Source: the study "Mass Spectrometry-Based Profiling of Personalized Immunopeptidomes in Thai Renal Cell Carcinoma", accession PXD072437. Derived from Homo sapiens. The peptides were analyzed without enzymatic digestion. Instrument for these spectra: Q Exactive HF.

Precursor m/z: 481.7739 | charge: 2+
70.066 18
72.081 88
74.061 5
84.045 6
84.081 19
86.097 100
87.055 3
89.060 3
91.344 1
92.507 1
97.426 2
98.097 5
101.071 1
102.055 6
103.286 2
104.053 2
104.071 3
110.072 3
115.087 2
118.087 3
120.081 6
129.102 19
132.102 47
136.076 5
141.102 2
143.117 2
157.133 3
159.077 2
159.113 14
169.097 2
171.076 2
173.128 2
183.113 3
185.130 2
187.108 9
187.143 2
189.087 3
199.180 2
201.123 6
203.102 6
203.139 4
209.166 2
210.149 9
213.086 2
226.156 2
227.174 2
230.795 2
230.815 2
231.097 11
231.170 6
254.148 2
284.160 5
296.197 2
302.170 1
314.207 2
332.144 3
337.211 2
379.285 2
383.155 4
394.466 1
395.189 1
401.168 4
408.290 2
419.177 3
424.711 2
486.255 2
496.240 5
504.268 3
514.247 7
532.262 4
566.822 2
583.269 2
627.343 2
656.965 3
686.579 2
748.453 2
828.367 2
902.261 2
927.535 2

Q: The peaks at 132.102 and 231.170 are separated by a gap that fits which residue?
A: The match is valine (V): gap 99.068, residue mass 99.068.

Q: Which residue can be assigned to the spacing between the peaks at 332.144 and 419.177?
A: Observed difference: 87.033. Matching residue: serine (S). Residue mass: 87.032.

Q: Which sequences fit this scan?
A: TETSLISVL (99%)

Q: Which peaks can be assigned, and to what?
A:
Imm-V	72.081
a1	74.061
Imm-E-H2O	84.045
Imm-L/I	86.097
Imm-E	102.055
y1	132.102
internal SV-CO	159.113
internal SV-H2O	169.097
internal TS-H2O	171.076
internal SL-CO	173.128
internal SL-H2O	183.113
internal SV	187.108
internal TS	189.087
internal LI-CO	199.180
internal SL	201.123
a2	203.102
b2-H2O	213.086
internal LI	227.174
b2	231.097
y2	231.170
internal TSL-H2O	284.160
internal SLI-H2O	296.197
internal TSL	302.170
internal SLI	314.207
b3	332.144
b4-H2O	401.168
b4	419.177
a5	504.268
b5-H2O	514.247
b5	532.262